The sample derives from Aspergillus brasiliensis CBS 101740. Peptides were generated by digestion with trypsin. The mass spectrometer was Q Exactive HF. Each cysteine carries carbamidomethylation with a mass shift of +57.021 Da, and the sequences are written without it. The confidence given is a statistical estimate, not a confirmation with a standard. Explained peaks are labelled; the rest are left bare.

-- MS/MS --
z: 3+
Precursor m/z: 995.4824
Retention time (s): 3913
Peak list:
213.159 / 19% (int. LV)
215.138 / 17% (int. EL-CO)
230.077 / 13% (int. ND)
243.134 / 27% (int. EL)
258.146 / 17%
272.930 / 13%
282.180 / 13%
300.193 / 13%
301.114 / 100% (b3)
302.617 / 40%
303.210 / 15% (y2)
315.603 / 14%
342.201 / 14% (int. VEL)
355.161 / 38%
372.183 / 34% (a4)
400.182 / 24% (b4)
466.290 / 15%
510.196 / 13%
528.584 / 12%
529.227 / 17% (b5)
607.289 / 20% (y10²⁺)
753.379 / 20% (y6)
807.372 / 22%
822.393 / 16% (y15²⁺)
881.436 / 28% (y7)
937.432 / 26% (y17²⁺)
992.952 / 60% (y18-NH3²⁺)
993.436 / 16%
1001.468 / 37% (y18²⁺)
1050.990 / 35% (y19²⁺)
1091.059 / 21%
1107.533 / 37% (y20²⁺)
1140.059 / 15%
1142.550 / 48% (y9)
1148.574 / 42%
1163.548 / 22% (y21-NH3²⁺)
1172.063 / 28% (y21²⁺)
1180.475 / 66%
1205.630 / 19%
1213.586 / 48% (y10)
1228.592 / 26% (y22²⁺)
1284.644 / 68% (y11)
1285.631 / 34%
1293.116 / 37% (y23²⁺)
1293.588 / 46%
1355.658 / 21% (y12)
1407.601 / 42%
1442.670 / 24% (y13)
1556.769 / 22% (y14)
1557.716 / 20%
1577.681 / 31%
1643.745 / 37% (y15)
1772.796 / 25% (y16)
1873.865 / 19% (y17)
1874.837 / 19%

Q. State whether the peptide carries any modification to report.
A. Nope.

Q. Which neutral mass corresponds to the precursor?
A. The value is 2983.425 Da, the product of (m/z − 1.00728) and 3.

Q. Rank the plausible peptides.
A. ANDVELELVQTESNSAAAFNQSAEYRK
Posterior probability: 99%

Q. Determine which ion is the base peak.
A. m/z 301.114 is due to b3, that is, the first 3 residues (AND), charge 1+.